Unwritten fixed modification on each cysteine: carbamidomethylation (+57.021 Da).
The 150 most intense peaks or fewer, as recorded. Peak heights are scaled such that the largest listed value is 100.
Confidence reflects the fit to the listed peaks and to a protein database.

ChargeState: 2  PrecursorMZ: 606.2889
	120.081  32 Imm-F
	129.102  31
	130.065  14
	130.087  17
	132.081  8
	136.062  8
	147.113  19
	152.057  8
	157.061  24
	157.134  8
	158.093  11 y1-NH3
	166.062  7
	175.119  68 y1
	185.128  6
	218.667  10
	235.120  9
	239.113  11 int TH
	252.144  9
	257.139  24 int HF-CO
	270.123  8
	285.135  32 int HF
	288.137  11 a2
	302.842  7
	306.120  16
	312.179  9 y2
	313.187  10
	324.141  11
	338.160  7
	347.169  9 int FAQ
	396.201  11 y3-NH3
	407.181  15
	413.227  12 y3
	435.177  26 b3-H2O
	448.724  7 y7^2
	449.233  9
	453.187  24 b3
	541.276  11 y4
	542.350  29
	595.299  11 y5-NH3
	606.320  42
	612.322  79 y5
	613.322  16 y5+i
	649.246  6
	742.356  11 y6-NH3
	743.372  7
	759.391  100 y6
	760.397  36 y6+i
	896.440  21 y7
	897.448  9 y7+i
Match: EWHFAQTHR (confidence 99%)
Modified residues: none | Calculated mass: 1210.5632 Da | Mass error: +0.0 ppm | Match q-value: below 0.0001 | Protein match: DNA helicase (PMI2478, B4EWU5) | Protein positions: 989-997 | Precursor neutral mass: 1210.563 Da | Residues the ladder does not order: E1-W2

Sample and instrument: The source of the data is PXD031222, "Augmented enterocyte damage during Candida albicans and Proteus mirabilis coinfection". Species listed for the study: Candida albicans and Proteus mirabilis HI4320. The sample: strain: HI4320; medium: KBM cell culture medium; treatment: none (unconditioned medium); time: 5 h. The sample was digested using trypsin. Spectrometer: Q Exactive HF.